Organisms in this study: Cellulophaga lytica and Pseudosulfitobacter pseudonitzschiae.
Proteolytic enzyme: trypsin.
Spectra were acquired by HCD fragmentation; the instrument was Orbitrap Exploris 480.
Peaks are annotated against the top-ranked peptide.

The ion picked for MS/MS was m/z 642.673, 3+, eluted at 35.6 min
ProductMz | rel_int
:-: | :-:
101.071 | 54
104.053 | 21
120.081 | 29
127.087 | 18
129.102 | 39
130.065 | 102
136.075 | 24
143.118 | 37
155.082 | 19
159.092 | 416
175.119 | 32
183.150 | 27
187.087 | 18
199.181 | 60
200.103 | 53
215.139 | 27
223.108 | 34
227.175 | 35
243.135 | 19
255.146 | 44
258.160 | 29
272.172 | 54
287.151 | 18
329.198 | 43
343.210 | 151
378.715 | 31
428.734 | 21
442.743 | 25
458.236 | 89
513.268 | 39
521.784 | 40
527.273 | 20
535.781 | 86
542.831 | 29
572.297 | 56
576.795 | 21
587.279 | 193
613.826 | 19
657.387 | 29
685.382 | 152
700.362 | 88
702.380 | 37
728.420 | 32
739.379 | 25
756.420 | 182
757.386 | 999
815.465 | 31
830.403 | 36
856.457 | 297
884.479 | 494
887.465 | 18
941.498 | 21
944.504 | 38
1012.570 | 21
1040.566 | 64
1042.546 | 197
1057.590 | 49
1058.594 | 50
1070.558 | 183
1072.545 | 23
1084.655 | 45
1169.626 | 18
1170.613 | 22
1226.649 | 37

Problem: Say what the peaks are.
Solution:
| m/z | ion |
|---|---|
| 175.119 | y(1) |
| 272.172 | y(2) |
| 343.210 | y(3) |
| 458.236 | y(4) |
| 587.279 | y(5) |
| 700.362 | y(6) |
| 757.386 | y(7) |
| 856.457 | y(8) |
| 428.734 | y(8)^2 |
| 572.297 | b(5) |
| 685.382 | b(6) |
| 756.420 | b(7) |
| 378.715 | b(7)^2 |
| 884.479 | b(8) |
| 442.743 | b(8)^2 |
| 1070.558 | b(9) |
| 535.781 | b(9)^2 |
| 1169.626 | b(10) |
| 1226.649 | b(11) |
| 613.826 | b(11)^2 |
| 255.146 | y(2)-NH3 |
| 127.087 | b(2)-NH3^2 |
| 527.273 | b(9)-NH3^2 |
| 657.387 | a(6) |
| 728.420 | a(7) |
| 200.103 | int(AQ) |
| 215.139 | int(IE-CO) |
| 243.135 | int(IE) |
| 101.071 | imm Q |
| 104.053 | imm M |
| 159.092 | imm W |

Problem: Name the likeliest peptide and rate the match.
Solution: IRMNGLAQWVGIEDAPR (0.99)

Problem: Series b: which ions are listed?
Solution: b5, b6, b7, b8, b9, b10 and b11.